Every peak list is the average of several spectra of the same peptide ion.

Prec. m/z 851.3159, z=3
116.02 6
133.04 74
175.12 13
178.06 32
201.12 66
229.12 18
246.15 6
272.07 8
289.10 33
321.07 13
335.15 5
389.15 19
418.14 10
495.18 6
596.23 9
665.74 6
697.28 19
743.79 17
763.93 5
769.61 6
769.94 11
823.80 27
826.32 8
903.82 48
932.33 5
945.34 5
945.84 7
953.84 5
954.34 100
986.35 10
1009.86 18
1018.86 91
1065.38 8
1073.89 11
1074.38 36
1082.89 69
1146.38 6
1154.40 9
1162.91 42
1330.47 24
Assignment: DLC[Carbamidomethyl]QETC[Carbamidomethyl]C[Carbamidomethyl]RPSC[Carbamidomethyl]C[Carbamidomethyl]QTTC[Carbamidomethyl]C[Carbamidomethyl]R (very likely, 90%)
Mods: carbamidomethylation on C3, carbamidomethylation on C7, carbamidomethylation on C8, carbamidomethylation on C12, carbamidomethylation on C13, carbamidomethylation on C17 and carbamidomethylation on C18; Chemical formula: C92H154N34O37S7; Intensity explained: 31%; Backbone bonds with an ion: 8 of 18; Protein's organism: Homo sapiens; Residues whose order the peaks leave open: D1-L2, Q4-E5, T6-Q14
Matched peaks: 133.04 [Imm-C(cam)] | 175.12 [y1] | 201.12 [a2] | 229.12 [b2] | 335.15 [y2] | 389.15 [b3] | 418.14 [C[Carbamidomethyl]QE internal] | 495.18 [y3] | 596.23 [y4] | 697.28 [y5] | 945.34 [y14-NH3²⁺] | 945.84 [y14-NH3²⁺ M+1] | 953.84 [y14²⁺] | 1009.86 [y15-NH3²⁺] | 1073.89 [y16-NH3²⁺]

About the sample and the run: In terms of species, the sample is from Homo sapiens. Fragmented using HCD.